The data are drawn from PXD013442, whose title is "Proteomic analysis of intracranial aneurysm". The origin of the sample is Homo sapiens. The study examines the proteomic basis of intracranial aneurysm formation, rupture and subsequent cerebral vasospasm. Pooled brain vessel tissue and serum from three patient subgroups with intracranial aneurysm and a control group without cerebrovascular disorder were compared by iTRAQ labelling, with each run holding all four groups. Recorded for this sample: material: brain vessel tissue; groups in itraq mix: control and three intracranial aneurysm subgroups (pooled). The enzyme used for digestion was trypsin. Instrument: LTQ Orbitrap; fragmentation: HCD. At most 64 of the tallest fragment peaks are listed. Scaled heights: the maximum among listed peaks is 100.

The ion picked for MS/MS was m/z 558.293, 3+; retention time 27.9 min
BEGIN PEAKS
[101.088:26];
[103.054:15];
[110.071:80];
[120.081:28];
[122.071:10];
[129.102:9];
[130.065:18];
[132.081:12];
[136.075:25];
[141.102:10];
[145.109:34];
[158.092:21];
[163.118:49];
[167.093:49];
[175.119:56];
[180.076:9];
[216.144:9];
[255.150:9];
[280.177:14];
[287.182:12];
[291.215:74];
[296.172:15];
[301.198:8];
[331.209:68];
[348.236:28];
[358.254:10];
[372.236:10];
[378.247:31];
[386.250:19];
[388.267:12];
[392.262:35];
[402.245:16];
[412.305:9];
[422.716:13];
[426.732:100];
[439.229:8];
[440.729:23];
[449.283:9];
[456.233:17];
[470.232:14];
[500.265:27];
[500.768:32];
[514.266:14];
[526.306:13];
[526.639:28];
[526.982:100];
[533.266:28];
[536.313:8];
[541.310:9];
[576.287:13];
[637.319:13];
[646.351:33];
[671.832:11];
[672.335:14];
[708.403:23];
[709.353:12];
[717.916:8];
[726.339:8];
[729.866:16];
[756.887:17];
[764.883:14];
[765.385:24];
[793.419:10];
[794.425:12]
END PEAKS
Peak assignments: 110.07 [imm. H] | 120.08 [imm. F] | 136.08 [imm. Y] | 145.11 [whole tag] | 158.09 [y1-17] | 175.12 [y1] | 216.14 [b1] | 287.18 [b2] | 331.21 [y3] | 358.25 [a3] | 386.25 [b3] | 440.73 [b6(2+)] | 514.27 [b7(2+)] | 533.27 [y5] | 646.35 [y6] | 671.83 [b10(2+)] | 672.34 [b10(2+) iso1] | 793.42 [y7]
Best candidate: [+144.1021]-AAVYH[+57.0215]HFISDGVR
Conf.: outside chance, 35%
Other candidates: [+144.1021]-AAVYHH[+57.0215]FISDGVR (outside chance, 35%)